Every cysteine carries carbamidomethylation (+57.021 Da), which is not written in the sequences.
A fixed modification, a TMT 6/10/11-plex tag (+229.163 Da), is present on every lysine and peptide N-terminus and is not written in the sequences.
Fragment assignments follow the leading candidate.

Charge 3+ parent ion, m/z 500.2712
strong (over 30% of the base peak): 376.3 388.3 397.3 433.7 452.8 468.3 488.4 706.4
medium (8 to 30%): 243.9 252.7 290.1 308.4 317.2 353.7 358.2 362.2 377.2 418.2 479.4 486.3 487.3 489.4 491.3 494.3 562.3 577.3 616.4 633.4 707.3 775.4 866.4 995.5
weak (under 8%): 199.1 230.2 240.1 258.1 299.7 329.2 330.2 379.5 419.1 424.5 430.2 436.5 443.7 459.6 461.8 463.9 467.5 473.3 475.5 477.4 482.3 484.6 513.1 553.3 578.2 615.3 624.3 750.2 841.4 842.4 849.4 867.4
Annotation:
376.3	y1 +K
252.7	y2(2+) +Q
633.4	y3 +E
317.2	y3(2+)
397.3	y4(2+) +C
461.8	y5(2+) +E
329.2	b1 +V
430.2	b2 +T
577.3	b3 +F
706.4	b4 +E
353.7	b4(2+)
866.4	b5 +C
433.7	b5(2+)
995.5	b6 +E
562.3	b7(2+) +Q
358.2	y1-H2O
486.3	y2-H2O
487.3	y2-NH3
615.3	y3-H2O
616.4	y3-NH3
775.4	y4-H2O
388.3	y4-H2O(2+)
452.8	y5-H2O(2+)
553.3	b7-H2O(2+)
494.3	precursor-H2O(3+)
377.2	y1 iso1
578.2	b3 iso1
707.3	b4 iso1
867.4	b5 iso1
Top hit: VTFECEQK
Probability correct: 99%
Could also be: none
Modifications: only the fixed ones
Calculated monoisotopic mass: 1497.7903 Da
Mass error: +1.0 ppm
Bonds covered: 7 of 7
Protein match: Breast cancer type 1 susceptibility protein (BRCA1, P38398)
Location: 899-906
Measured neutral mass: 1497.792 Da
Order not fixed by the main ion series: none

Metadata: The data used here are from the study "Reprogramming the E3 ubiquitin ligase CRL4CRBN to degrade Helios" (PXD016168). Sample species: Homo sapiens. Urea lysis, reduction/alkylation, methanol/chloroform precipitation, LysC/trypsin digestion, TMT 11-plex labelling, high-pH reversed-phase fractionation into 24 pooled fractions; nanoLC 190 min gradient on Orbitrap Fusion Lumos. Conditions of this sample: run type: fraction series; strain: Jurkat; material: cells; health: T-cell acute lymphoblastic leukemia cell line; time: 4 hours; tmt channels: vehicle (DMSO) x3, ALV1 1 µM, ALV2 1 µM; fraction: 2. Digested with trypsin. Acquisition: CID on Orbitrap Fusion Lumos. Low-resolution MS/MS; allow 0.5 m/z on fragment masses.